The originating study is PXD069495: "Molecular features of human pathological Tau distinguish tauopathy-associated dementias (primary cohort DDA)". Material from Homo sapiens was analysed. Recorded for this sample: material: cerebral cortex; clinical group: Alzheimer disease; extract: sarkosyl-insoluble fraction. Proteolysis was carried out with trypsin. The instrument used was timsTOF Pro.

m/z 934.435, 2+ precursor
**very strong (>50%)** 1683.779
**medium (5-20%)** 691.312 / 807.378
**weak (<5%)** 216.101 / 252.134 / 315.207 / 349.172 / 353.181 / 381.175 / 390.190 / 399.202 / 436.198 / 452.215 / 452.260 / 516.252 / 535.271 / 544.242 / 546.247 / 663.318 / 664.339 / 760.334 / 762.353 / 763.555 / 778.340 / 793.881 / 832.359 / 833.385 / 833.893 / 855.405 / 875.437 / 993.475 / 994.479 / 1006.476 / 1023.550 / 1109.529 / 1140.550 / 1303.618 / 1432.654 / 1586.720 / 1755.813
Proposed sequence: (ac)-AAPPGEYFSVGSQVSC(pam)R - almost certain
Modifications: acetylation on the N-terminus and propionamide on C16; Calculated mass: 1866.8570 Da; Intensity explained: 79%; Bond coverage: 10 of 16; Source protein: Protein LSM12 (LSM12, Q3MHD2); Measured neutral mass: 1866.855 Da; Stretches of unproven order: A1-A2, P4-E6, S9-V10, G11-S12, C16-R17
Peaks accounted for:
* 252.134 = int PPG
* 349.172 = y2
* 381.175 = int PPGE
* 436.198 = y3
* 535.271 = y4
* 544.242 = int PPGEY
* 663.318 = y5
* 691.312 = int PPGEYF
* 793.881 = y14++
* 807.378 = y7
* 833.385 = y15-H2O++
* 833.893 = y15-NH3++
* 993.475 = y9
* 1140.550 = y10
* 1303.618 = y11
* 1432.654 = b14
* 1586.720 = y14
* 1683.779 = y15